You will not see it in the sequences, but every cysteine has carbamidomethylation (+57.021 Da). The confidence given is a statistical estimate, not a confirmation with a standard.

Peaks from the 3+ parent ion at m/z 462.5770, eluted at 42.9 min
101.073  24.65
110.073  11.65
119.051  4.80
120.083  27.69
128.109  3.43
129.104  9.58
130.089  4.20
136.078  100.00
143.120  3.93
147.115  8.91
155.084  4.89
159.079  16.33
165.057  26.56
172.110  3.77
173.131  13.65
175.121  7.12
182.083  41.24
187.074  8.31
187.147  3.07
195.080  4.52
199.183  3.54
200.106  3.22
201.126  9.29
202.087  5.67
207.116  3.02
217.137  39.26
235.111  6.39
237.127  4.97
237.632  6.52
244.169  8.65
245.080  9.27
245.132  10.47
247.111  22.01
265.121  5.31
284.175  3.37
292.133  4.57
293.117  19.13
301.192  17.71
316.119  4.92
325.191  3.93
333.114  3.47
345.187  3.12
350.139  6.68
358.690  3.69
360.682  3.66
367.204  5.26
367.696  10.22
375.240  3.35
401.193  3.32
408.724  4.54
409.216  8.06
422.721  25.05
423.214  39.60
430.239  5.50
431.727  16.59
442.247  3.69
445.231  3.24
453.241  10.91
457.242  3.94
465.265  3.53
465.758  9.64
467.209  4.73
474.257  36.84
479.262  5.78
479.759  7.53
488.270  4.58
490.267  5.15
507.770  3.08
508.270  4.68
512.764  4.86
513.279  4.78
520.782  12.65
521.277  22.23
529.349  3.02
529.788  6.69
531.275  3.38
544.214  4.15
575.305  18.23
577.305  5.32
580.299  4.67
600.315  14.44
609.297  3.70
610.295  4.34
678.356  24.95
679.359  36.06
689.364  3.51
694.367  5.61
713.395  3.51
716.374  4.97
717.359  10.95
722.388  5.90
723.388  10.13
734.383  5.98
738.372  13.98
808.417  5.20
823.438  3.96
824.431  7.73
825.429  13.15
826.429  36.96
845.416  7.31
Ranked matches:
  QAFHLHQLTQY, probability 99%
Modified residues: none
Precursor error: +14.7 ppm
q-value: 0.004
Measured neutral mass: 1384.709 Da
Cleavage: one end was not made by the enzyme
Residues whose order the peaks leave open: Q1-A2, F3-H6, T9-Q10
Peak identities:
182.083  y_1 +Y
200.106  b_2 +QA
734.383  b_6
367.696  b_6++
431.727  b_7++ +Q
488.270  b_8++ +L
292.133  y_2-H2O
293.117  y_2-NH3
467.209  b_4-NH3
580.299  b_5-NH3
716.374  b_6-H2O
717.359  b_6-NH3
358.690  b_6-H2O++
845.416  b_7-NH3
422.721  b_7-H2O++
423.214  b_7-NH3++
479.262  b_8-H2O++
479.759  b_8-NH3++
529.788  b_9-H2O++
101.073  a_1
172.110  a_2
110.073  immonium H
120.083  immonium F
136.078  immonium Y

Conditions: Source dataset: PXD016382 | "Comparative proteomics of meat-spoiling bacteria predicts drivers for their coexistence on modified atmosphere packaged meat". Recorded for this sample: material: bacterial cells; medium: meat simulation medium; time: exponential growth phase. Protease: trypsin. Recorded with HCD fragmentation (instrument: Q Exactive HF-X).